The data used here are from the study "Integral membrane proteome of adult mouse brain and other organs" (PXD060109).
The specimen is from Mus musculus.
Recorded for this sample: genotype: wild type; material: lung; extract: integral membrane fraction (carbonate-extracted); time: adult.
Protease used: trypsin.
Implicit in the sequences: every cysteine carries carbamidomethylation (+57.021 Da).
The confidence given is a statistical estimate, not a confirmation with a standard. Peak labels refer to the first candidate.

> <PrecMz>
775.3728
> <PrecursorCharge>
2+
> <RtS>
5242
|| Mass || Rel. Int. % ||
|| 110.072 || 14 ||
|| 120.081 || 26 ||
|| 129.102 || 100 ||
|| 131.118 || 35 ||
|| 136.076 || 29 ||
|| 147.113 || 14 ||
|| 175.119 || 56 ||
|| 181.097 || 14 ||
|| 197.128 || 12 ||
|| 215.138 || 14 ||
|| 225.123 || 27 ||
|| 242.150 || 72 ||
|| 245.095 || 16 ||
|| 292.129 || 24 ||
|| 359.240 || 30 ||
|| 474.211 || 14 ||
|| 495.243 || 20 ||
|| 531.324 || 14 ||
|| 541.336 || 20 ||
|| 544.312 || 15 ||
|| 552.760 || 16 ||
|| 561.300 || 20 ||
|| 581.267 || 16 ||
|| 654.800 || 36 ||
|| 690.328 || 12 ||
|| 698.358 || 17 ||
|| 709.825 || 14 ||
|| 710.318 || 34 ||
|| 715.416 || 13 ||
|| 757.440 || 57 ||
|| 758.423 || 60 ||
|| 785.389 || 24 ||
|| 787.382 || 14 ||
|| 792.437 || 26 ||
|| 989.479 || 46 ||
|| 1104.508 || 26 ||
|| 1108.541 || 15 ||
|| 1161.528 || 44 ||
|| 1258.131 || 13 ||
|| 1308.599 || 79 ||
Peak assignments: 175.119: y1 +R | 359.240: y3 +AL | 561.300: y5 +SD | 698.358: y6 +H | 785.389: y7 +S | 989.479: y9 +GF | 495.243: y9++ | 1104.508: y10 +N[Deamidated] | 552.760: y10++ | 1161.528: y11 +G | 581.267: y11++ | 1308.599: y12 +F | 654.800: y12++ | 242.150: b2 +IQ | 709.825: y13-H2O++ | 710.318: y13-NH3++ | 225.123: b2-NH3 | 292.129: internal GFS | 110.072: immonium H | 120.081: immonium F
Likeliest peptide: IQFGN[Deamidated]GFSHSDALR
Confidence: 0.99
Mods: deamidation on N5; Chemical formula: C68H100N20O22; Theoretical neutral mass: 1548.7321 Da; Precursor mass error: -0.7 ppm; Share of listed intensity explained: 56%; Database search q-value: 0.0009; From protein: Calcitonin gene-related peptide type 1 receptor (Calcrl, Q9R1W5); Protein positions: 403-416; Observed mass: 1548.731 Da